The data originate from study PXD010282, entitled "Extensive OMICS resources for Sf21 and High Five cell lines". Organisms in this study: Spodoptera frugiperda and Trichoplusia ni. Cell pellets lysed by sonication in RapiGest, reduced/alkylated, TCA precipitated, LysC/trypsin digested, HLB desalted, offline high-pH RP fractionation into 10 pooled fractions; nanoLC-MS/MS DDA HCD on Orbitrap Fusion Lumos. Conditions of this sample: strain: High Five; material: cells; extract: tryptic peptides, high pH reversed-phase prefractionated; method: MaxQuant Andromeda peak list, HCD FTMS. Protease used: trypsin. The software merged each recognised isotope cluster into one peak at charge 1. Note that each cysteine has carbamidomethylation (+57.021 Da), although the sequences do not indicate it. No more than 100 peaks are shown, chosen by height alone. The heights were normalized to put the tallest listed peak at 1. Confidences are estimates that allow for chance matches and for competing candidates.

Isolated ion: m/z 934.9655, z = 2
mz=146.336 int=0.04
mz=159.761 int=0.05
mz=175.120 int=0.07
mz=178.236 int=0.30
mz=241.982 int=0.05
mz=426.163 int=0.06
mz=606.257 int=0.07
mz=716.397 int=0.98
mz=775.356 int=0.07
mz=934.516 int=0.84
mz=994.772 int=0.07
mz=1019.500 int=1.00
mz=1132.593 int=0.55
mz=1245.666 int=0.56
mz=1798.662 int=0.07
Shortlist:
* SATSNYLISTDPTELTR (probable, 90%)
Precursor mass error: +0.1 ppm; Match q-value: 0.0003; Residues whose order the peaks leave open: S1-Y6, S9-D11, P12-T16
Fragment annotation:
175.120 y1 +R
716.397 y6
1019.500 y9 +STD
1132.593 y10 +I
1245.666 y11 +L
606.257 b6-18